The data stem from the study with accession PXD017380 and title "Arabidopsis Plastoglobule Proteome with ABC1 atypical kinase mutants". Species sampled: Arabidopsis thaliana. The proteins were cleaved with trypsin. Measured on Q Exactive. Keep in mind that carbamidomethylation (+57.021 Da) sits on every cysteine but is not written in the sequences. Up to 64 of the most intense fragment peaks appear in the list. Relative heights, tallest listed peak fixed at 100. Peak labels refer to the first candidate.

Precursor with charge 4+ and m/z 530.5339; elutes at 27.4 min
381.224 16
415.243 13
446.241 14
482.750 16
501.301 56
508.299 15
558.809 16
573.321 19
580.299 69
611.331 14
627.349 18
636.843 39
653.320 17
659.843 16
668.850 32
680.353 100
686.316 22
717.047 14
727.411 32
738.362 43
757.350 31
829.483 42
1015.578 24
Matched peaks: 501.301 (y4), 829.483 (y7), 415.243 (y7^2+), 1015.578 (y9), 508.299 (y9^2+), 558.809 (y10^2+), 686.316 (b7), 757.350 (b8)
First choice: KEEAGNGAVFTSVTQVPEKK [high]
PTMs: none; Elemental formula: C92H151N25O32; Theoretical neutral mass: 2118.0957 Da; Mass error: +5.1 ppm; Matched intensity: 32%; Order not shown by the fragments: K1-G7, V9-F10, S12-V13, T14-V16, P17-K20